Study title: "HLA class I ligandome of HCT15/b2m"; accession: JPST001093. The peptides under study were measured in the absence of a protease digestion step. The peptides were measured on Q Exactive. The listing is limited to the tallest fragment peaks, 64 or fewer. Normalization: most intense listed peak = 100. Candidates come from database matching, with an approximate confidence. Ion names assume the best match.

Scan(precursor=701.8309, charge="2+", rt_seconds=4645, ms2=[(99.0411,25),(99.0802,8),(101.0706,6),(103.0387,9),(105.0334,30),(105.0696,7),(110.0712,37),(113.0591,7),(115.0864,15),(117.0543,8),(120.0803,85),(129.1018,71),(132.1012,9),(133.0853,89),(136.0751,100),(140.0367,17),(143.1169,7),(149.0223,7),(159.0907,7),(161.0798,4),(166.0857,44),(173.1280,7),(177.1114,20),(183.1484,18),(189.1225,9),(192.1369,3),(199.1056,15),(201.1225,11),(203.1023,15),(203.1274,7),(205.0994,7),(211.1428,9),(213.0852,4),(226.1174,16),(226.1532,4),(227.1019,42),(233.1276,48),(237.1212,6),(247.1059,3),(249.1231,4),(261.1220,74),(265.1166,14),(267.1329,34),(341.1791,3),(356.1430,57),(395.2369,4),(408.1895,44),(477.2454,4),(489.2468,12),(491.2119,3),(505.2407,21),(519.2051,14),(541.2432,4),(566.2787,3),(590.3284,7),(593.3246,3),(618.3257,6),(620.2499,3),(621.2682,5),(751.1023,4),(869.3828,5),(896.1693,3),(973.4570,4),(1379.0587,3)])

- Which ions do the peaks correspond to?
  166.0857 [y1+ +F], 267.1329 [y2+ +T], 261.1220 [b2+ +PY], 408.1895 [b3+ +F], 505.2407 [b4+ +P], 618.3257 [b5+ +I], 973.4570 [b8+ +PEE], 249.1231 [y2-H2O+], 233.1276 [a2+], 477.2454 [a4+], 590.3284 [a5+], 356.1430 [int. PEE], 519.2051 [int. PEEY], 566.2787 [int. PIPEE], 620.2499 [int. PEEYT], 120.0803 [imm. F], 136.0751 [imm. Y]

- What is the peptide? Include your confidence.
  PYFPIPEEYTF - near certain, 99%

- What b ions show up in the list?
  b2, b3, b4, b5 and b8.

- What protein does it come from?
  Heterogeneous nuclear ribonucleoprotein U (HNRNPU, Q00839), residues 465 to 475.